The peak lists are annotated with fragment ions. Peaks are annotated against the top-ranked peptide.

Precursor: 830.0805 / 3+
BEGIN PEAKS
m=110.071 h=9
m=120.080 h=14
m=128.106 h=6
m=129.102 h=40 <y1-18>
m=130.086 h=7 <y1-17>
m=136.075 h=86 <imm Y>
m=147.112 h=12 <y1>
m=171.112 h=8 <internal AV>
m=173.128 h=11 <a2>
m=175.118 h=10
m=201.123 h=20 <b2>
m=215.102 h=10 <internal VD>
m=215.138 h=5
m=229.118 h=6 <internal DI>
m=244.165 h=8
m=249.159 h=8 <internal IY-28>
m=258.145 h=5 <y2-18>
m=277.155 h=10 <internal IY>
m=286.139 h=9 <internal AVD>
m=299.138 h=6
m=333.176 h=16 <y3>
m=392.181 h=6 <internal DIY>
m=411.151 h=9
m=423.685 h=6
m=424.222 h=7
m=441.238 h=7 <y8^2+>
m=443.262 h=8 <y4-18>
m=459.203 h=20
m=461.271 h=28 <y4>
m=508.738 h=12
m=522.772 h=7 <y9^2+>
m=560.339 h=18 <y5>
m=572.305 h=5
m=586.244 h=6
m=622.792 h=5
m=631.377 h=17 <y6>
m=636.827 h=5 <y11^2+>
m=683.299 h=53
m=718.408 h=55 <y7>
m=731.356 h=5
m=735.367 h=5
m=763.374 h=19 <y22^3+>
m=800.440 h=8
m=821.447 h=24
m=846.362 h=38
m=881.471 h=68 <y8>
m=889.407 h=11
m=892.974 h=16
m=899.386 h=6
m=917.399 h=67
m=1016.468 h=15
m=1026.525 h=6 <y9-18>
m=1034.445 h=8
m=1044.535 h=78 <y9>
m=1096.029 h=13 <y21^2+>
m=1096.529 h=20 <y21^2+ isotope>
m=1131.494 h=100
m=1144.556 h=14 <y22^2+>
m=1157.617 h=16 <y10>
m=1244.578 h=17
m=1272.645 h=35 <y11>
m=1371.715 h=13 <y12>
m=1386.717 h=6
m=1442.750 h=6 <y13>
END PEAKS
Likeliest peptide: VTPPGGGTTDYAVDIYYSAVKGEK [99%]
Mods: none | Elemental formula: C112H170N26O38 | Mass error: +1.1 ppm | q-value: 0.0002 | Measured neutral mass: 2487.220 Da | Cleavage: one end was not made by the enzyme

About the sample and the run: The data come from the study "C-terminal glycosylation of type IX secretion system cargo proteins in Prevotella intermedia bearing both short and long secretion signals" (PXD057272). In terms of species, the sample is from Prevotella intermedia ATCC 25611 = DSM 20706. Recorded for this sample: strain: ATCC 25611; medium: brain-heart infusion and tryptic soy broth with hemin, vitamin K and cysteine; time: 24 h growth. enzyme=trypsin. Tandem mass spectra were obtained on Orbitrap Fusion Lumos.